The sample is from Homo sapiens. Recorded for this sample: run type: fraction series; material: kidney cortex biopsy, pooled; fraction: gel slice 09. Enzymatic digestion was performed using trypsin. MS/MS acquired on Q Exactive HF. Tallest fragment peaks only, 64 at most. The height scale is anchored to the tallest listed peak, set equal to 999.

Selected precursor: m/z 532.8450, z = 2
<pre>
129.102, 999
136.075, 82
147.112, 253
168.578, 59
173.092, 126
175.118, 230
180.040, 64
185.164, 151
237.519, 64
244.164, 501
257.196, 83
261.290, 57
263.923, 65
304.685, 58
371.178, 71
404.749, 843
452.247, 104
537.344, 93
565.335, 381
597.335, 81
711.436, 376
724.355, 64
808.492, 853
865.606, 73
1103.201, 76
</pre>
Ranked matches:
* KKPPGSLLPK 90%
Elemental formula: C50H89N13O12; Theoretical neutral mass: 1063.6754 Da; Explained intensity: 76%; Bonds covered: 4 of 9; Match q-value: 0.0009; From protein: Acyl-CoA dehydrogenase family member 11 (ACAD11, Q709F0); Protein's organism: Homo sapiens; Neutral mass: 1063.675 Da; Stretches of unproven order: P4-L8
Peak identities: [(129.102, "y(1)-H2O+"), (147.112, "y(1)+"), (244.164, "y(2)+"), (257.196, "b(2)+"), (404.749, "y(8)++"), (452.247, "internal PPGSL"), (565.335, "internal PPGSLL"), (711.436, "y(7)+"), (808.492, "y(8)+")]